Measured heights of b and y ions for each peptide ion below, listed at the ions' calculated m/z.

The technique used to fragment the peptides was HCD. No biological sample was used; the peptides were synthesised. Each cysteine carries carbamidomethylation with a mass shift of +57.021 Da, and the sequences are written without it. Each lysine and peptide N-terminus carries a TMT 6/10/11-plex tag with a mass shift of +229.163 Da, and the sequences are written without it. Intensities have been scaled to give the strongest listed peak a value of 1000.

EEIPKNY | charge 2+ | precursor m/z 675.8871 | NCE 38
<pre>
750.435(1000) [y4]
488.255(870) [b2]
601.339(760) [b3]
359.213(290) [b1]
585.350(240) [b6²⁺]
528.329(180) [b5²⁺]
863.519(140) [y5]
653.382(120) [y3]
992.561(100) [y6]
698.392(40) [b4]
</pre>

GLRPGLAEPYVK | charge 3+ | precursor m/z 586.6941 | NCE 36
<pre>
735.460(1000) [y4]
512.311(860) [b8²⁺]
376.276(460) [y1]
475.344(430) [y2]
638.407(280) [y3]
642.369(270) [b10²⁺]
1023.615(250) [b8]
368.234(230) [y4²⁺]
560.837(200) [b9²⁺]
691.903(160) [b11²⁺]
447.790(130) [b7²⁺]
278.692(90) [b3²⁺]
1202.698(80) [y9]
1283.731(80) [b10]
864.503(70) [y5]
894.572(70) [b7]
935.540(60) [y6]
1382.799(60) [b11]
412.271(50) [b6²⁺]
556.377(50) [b3]
355.729(40) [b5²⁺]
400.276(40) [b2]
287.192(30) [b1]
823.535(30) [b6]
319.707(10) [y3²⁺]
679.903(10) [y10²⁺]
1048.624(10) [y7]
</pre>

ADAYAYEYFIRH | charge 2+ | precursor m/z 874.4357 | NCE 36
<pre>
416.234(1000) [b2]
1013.478(580) [b7]
721.372(570) [b5]
156.077(420) [y1]
650.335(380) [b4]
487.271(360) [b3]
884.435(300) [b6]
301.207(290) [b1]
796.901(290) [b11²⁺]
1332.637(270) [y10]
1176.541(260) [b8]
735.394(210) [y5]
1323.609(140) [b9]
1098.537(120) [y8]
1027.500(90) [y7]
1447.664(90) [y11]
312.178(80) [y2]
1261.600(80) [y9]
1436.694(70) [b10]
425.262(60) [y3]
572.330(50) [y4]
864.436(40) [y6]
</pre>

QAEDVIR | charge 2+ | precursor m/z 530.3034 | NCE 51
<pre>
175.119(1000) [y1]
673.335(760) [b4]
387.271(310) [y3]
358.229(300) [b1]
429.266(200) [b2]
558.308(180) [b3]
288.203(100) [y2]
502.298(60) [y4]
702.378(50) [y6]
</pre>

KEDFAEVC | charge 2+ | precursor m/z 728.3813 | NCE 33
<pre>
589.827(1000) [b6²⁺]
179.048(390) [y1]
639.361(290) [b7²⁺]
525.305(220) [b5²⁺]
278.117(160) [y2]
489.787(110) [b4²⁺]
1178.646(70) [b6]
831.498(40) [b3]
1049.603(30) [b5]
587.428(20) [b1]
978.566(20) [b4]
1277.714(10) [b7]
</pre>

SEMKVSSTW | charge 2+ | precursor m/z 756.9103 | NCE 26
<pre>
654.865(1000) [b8²⁺]
604.341(470) [b7²⁺]
517.309(380) [b5²⁺]
560.825(350) [b6²⁺]
446.245(180) [b2]
1067.576(160) [y7]
467.775(150) [b4²⁺]
1196.618(100) [y8]
936.535(90) [y6]
317.202(80) [b1]
577.285(70) [b3]
934.543(70) [b4]
306.145(60) [y2]
1033.612(60) [b5]
1120.644(40) [b6]
1207.676(40) [b7]
205.097(30) [y1]
</pre>

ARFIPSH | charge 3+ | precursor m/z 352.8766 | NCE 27
<pre>
451.276(1000) [b6²⁺]
156.077(820) [y1]
359.234(250) [b4²⁺]
407.760(250) [b5²⁺]
229.158(210) [b2²⁺]
340.162(200) [y3]
243.109(90) [y2]
302.692(90) [b3²⁺]
300.661(40) [y5²⁺]
</pre>